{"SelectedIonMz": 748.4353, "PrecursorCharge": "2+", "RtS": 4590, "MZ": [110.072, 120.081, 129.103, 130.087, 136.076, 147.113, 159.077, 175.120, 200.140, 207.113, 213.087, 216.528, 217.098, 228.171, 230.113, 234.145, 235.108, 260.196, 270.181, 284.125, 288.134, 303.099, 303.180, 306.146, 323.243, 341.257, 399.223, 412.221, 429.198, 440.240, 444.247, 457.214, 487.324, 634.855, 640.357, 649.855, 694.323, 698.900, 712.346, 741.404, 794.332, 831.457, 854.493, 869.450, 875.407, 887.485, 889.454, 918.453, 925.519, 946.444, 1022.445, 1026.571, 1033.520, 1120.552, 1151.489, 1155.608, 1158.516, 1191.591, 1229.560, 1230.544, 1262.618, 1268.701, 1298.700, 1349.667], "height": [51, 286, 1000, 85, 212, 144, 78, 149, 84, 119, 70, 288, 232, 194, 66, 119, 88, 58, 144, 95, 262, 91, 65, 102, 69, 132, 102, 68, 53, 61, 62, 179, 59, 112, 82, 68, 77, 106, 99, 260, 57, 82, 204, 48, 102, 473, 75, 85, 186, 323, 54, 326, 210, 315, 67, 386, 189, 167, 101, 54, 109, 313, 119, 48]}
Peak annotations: y_1+ +R (175.120) | y_2+ +Q (303.180) | y_3+ +H (440.240) | y_5+ +SL (640.357) | y_6+ +T (741.404) | y_7+ +L (854.493) | y_8+ +A (925.519) | y_9+ +T (1026.571) | y_10+ +E (1155.608) | y_11+ +I (1268.701) | y_11++ (634.855) | y_12++ +K (698.900) | b_2+ +VK (228.171) | b_3+ +I (341.257) | b_3-H2O+ (323.243) | Imm-H (110.072)
ID: VKIETALTSLHQR
Conf.: 99%
Not ruled out: nothing close
Molecular formula: C65H114N20O20
Matched intensity: 28%
Cleavages seen: 11 of 12
Residues whose order the peaks leave open: S9-L10
Probably mixed in: FSAASSDNTENLIK, charge 2, m/z 748.87; its peaks: y_1+ (147.113) | b_2+ (235.108) | y_2+ (260.196) | b_3+ (306.146) | y_4+ (487.324) | y_7+ (831.457) | y_9+ (1033.520) | y_10+ (1120.552) | y_11+ (1191.591) | y_13+ (1349.667)

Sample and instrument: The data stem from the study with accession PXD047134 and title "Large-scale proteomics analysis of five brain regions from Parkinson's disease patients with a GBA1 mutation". Sample origin: Homo sapiens. Recorded for this sample: material: brain tissue; clinical group: idiopathic Parkinson's disease. The protein sample was treated with trypsin for digestion. Instrument: Q Exactive HF (fragmentation by HCD).